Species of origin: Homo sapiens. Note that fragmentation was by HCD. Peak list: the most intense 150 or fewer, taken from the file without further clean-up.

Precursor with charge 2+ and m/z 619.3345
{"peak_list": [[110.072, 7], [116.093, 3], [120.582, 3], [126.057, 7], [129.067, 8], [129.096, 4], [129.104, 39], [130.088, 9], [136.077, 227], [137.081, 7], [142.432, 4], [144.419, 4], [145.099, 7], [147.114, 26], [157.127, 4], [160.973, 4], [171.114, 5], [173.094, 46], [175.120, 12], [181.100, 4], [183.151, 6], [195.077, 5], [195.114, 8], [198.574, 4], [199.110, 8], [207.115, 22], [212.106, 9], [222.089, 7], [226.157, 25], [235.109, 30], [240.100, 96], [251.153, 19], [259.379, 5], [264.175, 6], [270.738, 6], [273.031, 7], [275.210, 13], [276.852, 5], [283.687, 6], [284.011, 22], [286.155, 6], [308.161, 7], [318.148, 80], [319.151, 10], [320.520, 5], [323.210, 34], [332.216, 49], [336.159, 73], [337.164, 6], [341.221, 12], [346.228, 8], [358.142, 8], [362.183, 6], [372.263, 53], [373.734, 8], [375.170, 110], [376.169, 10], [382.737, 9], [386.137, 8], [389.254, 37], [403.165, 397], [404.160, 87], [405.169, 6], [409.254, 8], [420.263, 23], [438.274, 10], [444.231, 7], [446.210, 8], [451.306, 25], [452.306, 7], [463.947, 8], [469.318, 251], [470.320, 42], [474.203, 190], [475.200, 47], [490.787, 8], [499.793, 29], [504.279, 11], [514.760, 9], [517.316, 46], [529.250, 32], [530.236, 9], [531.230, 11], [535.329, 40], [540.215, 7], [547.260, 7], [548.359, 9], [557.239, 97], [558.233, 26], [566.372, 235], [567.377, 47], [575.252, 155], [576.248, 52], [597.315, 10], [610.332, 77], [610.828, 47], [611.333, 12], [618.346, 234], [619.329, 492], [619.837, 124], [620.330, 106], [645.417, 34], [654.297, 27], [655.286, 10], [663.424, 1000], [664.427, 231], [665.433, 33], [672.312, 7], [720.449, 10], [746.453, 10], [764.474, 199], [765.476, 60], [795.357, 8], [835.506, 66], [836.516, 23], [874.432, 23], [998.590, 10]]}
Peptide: [-17.0265]-QQYATPPPPKK, probability 99%
Modified residues: cyclisation to pyroglutamate on the N-terminus
Chemical formula: C58H88N14O16
Theoretical neutral mass: 1236.6503 Da
Mass error: +3.4 ppm
Matched intensity: 71%
Cleavages seen: 9 of 10
From protein: RING1 and YY1-binding protein (RYBP, Q8N488)
Position in protein: 68-78
Ion assignments: 147.11 y1, 275.21 y2, 372.26 y3, 469.32 y4, 566.37 y5, 283.69 y5++, 663.42 y6, 332.22 y6++, 764.47 y7, 382.74 y7++, 835.51 y8, 499.79 y9++, 240.10 b2, 403.17 b3, 474.20 b4, 575.25 b5, 129.10 y1-H2O, 130.09 y1-NH3, 451.31 y4-H2O, 373.73 y7-H2O++, 409.25 y8-H2O++, 490.79 y9-H2O++, 222.09 b2-H2O, 386.14 b3-NH3, 557.24 b5-H2O, 654.30 b6-H2O, 212.11 a2, 375.17 a3, 446.21 a4, 547.26 a5, 610.33 precursor-H2O++, 145.10 internal-AT-CO, 171.11 internal-TP-CO, 173.09 internal-AT, 181.10 internal-TP-H2O, 195.11 internal-PP, 199.11 internal-TP, 207.12 internal-YA-CO, 226.16 internal-PK, 235.11 internal-YA, 318.15 internal-YAT-H2O, 323.21 internal-PPK, 336.16 internal-YAT, 420.26 internal-PPPK, 517.32 internal-PPPPK, 136.08 imm Y, 137.08 imm Y M+1, 319.15 internal-YAT-H2O M+1, 337.16 internal-YAT M+1, 452.31 y4-H2O M+1, 470.32 y4 M+1, 567.38 y5 M+1, 664.43 y6 M+1, 665.43 y6 M+2, 765.48 y7 M+1, 836.52 y8 M+1